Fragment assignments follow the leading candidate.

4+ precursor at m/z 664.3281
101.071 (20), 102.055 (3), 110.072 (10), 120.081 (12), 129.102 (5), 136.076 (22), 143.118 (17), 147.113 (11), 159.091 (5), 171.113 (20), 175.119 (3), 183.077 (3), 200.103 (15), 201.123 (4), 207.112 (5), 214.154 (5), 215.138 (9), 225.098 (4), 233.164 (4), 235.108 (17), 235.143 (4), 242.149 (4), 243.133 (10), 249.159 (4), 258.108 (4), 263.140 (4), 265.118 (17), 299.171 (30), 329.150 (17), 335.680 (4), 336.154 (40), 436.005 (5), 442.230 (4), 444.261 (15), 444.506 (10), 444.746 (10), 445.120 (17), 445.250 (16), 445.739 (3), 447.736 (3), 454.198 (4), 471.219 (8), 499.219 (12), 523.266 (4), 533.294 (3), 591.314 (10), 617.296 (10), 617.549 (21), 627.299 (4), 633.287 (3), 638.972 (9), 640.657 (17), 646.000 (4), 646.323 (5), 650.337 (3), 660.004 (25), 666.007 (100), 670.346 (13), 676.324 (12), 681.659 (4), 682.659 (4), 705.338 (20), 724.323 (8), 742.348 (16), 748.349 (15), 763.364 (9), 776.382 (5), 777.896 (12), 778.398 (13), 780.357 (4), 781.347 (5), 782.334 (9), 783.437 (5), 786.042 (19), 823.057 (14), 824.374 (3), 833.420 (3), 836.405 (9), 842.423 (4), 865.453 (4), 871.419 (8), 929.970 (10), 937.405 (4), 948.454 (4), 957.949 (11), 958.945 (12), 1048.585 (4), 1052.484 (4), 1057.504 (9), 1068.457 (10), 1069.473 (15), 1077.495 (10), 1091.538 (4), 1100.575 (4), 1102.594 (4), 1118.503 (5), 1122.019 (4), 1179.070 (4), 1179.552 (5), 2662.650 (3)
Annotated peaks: 101.071 imm Q | 102.055 imm E | 110.072 imm H | 129.102 y1-H2O+ | 143.118 a2+ | 147.113 y1+ | 171.113 b2+ | 201.123 y4-NH3++ | 299.171 b3+ | 335.680 y6++ | 442.230 int. AQLE | 447.736 y8-NH3++ | 533.294 y5+ | 638.972 y17+++ | 670.346 y6+ | 681.659 y18+++ | 705.338 y19+++ | 748.349 y20+++ | 777.896 y14++ | 778.398 y14++ 13C | 783.437 y7+ | 786.042 y21+++ | 833.420 y15-H2O++ | 842.423 y15++ | 957.949 y17++ | 1052.484 b19-H2O++ | 1057.504 y19++ | 1122.019 y20++ | 1179.552 b11-H2O+
ID: VAQLEAQCQEPCKDTVQIHDITGK
Estimated probability: 0.99
Not ruled out: none in contention
Mods: none
Chemical formula: C111H184N32O39S2
Monoisotopic mass: 2653.2840 Da
Bond coverage: 12 of 23
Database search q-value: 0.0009
Source protein: Fibrinogen gamma chain (FGG, P02679)
Residues: 154-177
Organism: Homo sapiens
Measured neutral mass: 2653.283 Da

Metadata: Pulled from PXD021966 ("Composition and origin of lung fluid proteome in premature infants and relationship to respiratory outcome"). Sample species: Homo sapiens. Global proteomics of tracheal aspirate and plasma from intubated extremely premature infants with lung injury, to find the composition and origin of lung fluid proteins and candidate biomarkers of later respiratory outcome. This deposit contains tracheal aspirate and plasma runs from different infants. The sample: material: tracheal aspirate; clinical group: intubated premature infant with lung injury. Protein cleavage by trypsin. Instrument: Q Exactive (fragmentation by HCD).